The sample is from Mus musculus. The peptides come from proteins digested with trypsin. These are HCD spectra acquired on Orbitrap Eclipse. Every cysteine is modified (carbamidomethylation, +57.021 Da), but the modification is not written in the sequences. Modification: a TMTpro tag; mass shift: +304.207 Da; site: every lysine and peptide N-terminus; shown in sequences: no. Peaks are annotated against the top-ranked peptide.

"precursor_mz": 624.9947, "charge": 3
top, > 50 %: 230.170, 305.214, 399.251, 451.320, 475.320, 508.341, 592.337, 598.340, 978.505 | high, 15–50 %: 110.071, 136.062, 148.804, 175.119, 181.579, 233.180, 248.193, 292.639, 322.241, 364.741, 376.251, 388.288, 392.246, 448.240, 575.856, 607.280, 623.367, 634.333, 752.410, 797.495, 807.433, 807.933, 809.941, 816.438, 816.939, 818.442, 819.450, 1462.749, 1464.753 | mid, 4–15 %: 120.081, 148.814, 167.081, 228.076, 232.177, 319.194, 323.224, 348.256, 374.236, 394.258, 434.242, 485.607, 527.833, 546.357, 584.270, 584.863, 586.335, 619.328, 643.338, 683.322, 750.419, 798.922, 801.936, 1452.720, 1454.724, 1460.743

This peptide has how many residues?
It has 11 residues.

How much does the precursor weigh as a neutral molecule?
1871.962 Da = 3 × (m/z − 1.00728).

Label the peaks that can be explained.
451.320 is y1 +K, 508.341 is y2 +G, 623.367 is y3 +D, 752.410 is y4 +E, 978.505 is y6 +PE, 376.251 is b1 +A, 475.320 is b2 +V, 364.741 is b4++ +PR, 448.240 is b5++ +S(ph), 683.322 is b9++, 797.495 is b5-H3PO4, 399.251 is b5-H3PO4++, 634.333 is b9-H3PO4++, 348.256 is a1, 592.337 is parent-H3PO4+++, 305.214 is cleaved tag

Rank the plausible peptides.
#1 AVPRS(ph)PEEDGK: 99%

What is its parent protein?
Phosphatidylinositide phosphatase SAC2 (Inpp5f, Q8CDA1), residues 710 to 720.

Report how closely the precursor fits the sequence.
The calculated m/z comes out at 624.9953, for an error of -0.9 ppm.